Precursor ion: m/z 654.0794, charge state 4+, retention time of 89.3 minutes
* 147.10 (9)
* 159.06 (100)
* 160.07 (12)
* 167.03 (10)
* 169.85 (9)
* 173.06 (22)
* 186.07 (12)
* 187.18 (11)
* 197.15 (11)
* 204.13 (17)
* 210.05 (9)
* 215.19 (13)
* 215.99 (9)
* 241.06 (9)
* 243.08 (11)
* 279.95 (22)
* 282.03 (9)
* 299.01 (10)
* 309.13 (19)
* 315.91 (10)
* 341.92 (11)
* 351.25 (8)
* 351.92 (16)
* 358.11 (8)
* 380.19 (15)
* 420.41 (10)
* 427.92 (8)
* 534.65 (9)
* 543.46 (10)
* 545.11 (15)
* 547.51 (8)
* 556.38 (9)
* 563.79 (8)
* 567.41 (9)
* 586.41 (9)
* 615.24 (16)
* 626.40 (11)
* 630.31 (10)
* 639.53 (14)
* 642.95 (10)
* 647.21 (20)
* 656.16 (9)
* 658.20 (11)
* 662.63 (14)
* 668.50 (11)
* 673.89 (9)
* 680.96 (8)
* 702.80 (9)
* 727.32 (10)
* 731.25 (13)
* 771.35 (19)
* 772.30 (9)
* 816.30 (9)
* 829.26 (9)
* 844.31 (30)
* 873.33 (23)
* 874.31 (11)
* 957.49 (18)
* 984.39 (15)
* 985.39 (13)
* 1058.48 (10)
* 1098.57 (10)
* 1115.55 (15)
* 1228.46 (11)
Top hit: SVDGKEDLIWELLNQAQEH(cam)FGK - 80%; or SVDGKEDLIWELLNQAQE(cam)HFGK - 5%
Fragment ions, assuming the first: y1 at 147.10 | Imm-W at 159.06 | y2-H2O at 186.07 | y2 at 204.13 | y3 at 351.25 | y4 at 545.11 | y5-H2O at 656.16 | b7 at 731.25 | y13²⁺ at 829.26 | b8 at 844.31 | y7 at 873.33 | y7 iso1 at 874.31 | b9 at 957.49 | y8-NH3 at 984.39 | y9 at 1115.55 | y10 at 1228.46

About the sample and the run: Cleavage enzyme: trypsin. These are HCD spectra. Fragments were measured at unit resolution, so match them within 0.5 m/z.